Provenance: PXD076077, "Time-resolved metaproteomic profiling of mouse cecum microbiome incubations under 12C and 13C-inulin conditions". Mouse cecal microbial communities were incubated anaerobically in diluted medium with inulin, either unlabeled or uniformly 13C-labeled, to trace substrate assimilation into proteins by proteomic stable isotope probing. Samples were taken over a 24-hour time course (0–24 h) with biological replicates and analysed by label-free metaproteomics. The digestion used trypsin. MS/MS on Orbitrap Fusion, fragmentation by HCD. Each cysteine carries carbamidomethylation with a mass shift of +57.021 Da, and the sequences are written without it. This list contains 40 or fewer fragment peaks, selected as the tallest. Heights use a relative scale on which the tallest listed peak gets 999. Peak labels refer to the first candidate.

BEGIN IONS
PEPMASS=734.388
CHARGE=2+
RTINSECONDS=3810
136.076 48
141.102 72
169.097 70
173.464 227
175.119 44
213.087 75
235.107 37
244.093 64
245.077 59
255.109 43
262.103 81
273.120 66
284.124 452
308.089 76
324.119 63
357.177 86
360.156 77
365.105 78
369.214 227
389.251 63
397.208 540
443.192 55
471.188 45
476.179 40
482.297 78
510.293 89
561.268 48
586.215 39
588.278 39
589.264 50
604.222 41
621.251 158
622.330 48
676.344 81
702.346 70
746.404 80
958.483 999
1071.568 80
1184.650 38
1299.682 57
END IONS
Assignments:
| m/z | ion |
|---|---|
| 175.12 | y1 |
| 389.25 | y3 |
| 746.40 | y6 |
| 958.48 | y8 |
| 1071.57 | y9 |
| 1184.65 | y10 |
| 1299.68 | y11 |
| 169.10 | b2 |
| 284.12 | b3 |
| 397.21 | b4 |
| 510.29 | b5 |
| 141.10 | a2 |
| 369.21 | a4 |
| 482.30 | a5 |
| 213.09 | internal-PD |
| 245.08 | internal-DE |
What it could be:
1. PADLIPDELDTLR: very strong, 99%
Backbone bonds with an ion: 7 of 12 | Precursor neutral mass: 1466.761 Da | Stretches of unproven order: P1-A2, P6-D7, E8-D10, T11-L12